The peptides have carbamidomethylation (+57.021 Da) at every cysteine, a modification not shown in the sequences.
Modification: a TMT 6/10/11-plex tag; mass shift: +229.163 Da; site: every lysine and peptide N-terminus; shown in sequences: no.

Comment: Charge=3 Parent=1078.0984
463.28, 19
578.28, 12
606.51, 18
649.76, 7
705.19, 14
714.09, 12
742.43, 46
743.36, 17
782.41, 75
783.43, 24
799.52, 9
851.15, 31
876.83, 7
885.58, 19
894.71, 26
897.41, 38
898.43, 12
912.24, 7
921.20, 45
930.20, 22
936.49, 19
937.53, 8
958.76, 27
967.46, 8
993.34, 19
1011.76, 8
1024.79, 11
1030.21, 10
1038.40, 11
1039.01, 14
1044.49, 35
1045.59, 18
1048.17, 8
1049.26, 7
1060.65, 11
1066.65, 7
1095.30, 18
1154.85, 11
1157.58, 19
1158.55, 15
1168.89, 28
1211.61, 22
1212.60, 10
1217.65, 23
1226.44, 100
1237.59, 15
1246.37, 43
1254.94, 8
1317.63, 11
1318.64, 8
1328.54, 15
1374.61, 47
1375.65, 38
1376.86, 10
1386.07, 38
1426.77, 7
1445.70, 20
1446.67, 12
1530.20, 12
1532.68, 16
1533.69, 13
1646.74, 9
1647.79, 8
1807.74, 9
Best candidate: YFSDGHCDSQCNSAGCLFDGFDCQR (high)
Modified residues: only the fixed ones
Molecular formula: C130[13C]4H191N38[15N]O47S4
Precursor error: -0.3 ppm
Cleavages seen: 18 of 24
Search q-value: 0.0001
Neutral mass: 3231.273 Da
Residues whose order the peaks leave open: Y1-D4, C7-D8, C23-R25
Identified fragments: 463.28 y3; 578.28 y4; 606.51 b8^2+; 649.76 b9^2+; 714.09 b10^2+; 742.43 b4; 743.36 b4 isotope; 782.41 y6; 783.43 y6 isotope; 799.52 b5; 851.15 b12^2+; 885.58 b13-H2O^2+; 894.71 b13^2+; 897.41 y7; 898.43 y7 isotope; 921.20 b14-H2O^2+; 930.20 b14^2+; 936.49 b6; 937.53 b6 isotope; 1011.76 y17^2+; 1038.40 b16^2+; 1044.49 y8; 1045.59 y8 isotope; 1095.30 b17^2+; 1157.58 y9; 1158.55 y9 isotope; 1168.89 b18^2+; 1211.61 b8; 1212.60 b8 isotope; 1226.44 b19^2+; 1246.37 y21^2+; 1254.94 b20^2+; 1317.63 y10; 1318.64 y10 isotope; 1374.61 y11; 1375.65 y11 isotope; 1426.77 b10; 1445.70 y12; 1446.67 y12 isotope; 1532.68 y13; 1533.69 y13 isotope; 1646.74 y14; 1647.79 y14 isotope

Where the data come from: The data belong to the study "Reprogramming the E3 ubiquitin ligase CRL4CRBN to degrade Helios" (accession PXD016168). Sample organism: Homo sapiens. Sample conditions: run type: fraction series; strain: Jurkat; material: cells; health: T-cell acute lymphoblastic leukemia cell line; time: 4 hours; tmt channels: vehicle (DMSO) x3, ALV1 1 µM, ALV2 1 µM; fraction: 21. The sample was digested using trypsin. Note that the data were acquired on Orbitrap Fusion Lumos with CID fragmentation. Fragments were measured at unit resolution, so match them within 0.5 m/z.